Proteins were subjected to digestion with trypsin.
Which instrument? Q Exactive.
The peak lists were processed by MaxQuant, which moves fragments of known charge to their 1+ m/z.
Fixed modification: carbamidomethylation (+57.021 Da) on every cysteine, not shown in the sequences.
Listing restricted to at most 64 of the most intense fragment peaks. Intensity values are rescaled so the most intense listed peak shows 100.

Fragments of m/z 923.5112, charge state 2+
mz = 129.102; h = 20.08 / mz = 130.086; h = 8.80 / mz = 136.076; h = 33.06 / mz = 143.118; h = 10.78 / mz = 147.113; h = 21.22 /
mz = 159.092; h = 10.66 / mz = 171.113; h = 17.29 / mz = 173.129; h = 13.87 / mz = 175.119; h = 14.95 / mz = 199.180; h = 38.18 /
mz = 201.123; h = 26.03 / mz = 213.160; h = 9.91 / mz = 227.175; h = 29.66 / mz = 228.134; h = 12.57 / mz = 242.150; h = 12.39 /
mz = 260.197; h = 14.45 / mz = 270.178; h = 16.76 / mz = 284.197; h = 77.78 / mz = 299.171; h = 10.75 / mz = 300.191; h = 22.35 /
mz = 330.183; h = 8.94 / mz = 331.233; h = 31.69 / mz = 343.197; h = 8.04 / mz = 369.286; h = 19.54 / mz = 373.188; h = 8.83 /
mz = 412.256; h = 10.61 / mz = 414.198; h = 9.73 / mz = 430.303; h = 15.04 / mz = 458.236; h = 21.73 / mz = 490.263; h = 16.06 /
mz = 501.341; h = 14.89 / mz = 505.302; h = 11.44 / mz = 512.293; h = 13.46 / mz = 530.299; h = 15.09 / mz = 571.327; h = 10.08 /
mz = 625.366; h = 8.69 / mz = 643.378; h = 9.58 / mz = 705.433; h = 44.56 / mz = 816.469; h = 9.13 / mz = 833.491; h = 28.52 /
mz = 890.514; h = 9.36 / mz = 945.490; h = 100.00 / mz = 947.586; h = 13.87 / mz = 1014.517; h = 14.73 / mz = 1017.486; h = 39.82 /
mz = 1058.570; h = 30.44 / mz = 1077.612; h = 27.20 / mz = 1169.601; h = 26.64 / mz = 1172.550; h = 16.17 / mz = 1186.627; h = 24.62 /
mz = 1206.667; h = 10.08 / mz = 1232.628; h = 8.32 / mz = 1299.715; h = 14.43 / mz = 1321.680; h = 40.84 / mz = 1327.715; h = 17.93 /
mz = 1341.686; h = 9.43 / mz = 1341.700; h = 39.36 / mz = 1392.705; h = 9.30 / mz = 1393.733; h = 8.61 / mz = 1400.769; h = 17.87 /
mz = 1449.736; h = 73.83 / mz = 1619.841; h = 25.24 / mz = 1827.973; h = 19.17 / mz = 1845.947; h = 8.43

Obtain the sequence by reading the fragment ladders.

The neutral mass of the precursor (m/z 923.5112, 2+) is 1845.008 Da.

In the y series, reading runs from the C-terminus and begins at water plus a proton (19.018):
y1 147.113: +128.095 = K
y2 260.197: +113.084 = L/I
y3 331.233: +71.036 = A
y4 430.303: +99.070 = V
y5 501.341: +71.038 = A
y7 705.433: +204.092 = maybe F + G; order not shown
y8 833.491: +128.058 = Q
y10 1077.612: +244.121 = maybe F + P, or L/I + M; order not shown
y11 1206.667: +129.055 = E
y12 1321.680: +115.013 = D
y13 1392.705: +71.025 = A
y14 1449.736: +57.031 = G
y16 1619.841: +170.105 = maybe A + V, or G + L/I; order not shown
Delta (MH+ - last y): 226.17 = a mass that would fit L/I + L/I

b fragments, read from the N-terminus, starting with one proton (1.007):
b2 227.175: +226.168 = a mass that would fit L/I + L/I
b3 284.197: +57.022 = G

The complement of y 1449.736 lies 113.09 from b 284.197: L/I

The steps fix [226.168 Da]GLGADE[244.121 Da]Q[204.092 Da]AVALK, where a mass stands for residues that they leave open. Leu and Ile weigh the same, so both are written L.

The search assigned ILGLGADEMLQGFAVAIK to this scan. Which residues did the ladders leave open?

IL weighs 226.168, for the gap of 226.168.
ML weighs 244.125, for the gap of 244.121.
GF weighs 204.090, for the gap of 204.092.
Calculated mass 1845.007 Da; observed 1845.008 Da.

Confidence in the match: 0.99
Peaks accounted for: 147.113 (y1); 260.197 (y2); 331.233 (y3); 430.303 (y4); 501.341 (y5); 705.433 (y7); 833.491 (y8); 1077.612 (y10); 1206.667 (y11); 1321.680 (y12); 1392.705 (y13); 1449.736 (y14); 1619.841 (y16); 227.175 (b2); 284.197 (b3); 129.102 (y1-H2O); 130.086 (y1-NH3); 816.469 (y8-NH3); 199.180 (a2); 228.134 (internal GLG); 242.150 (internal LGA); 299.171 (internal LQG); 373.188 (internal MLQ)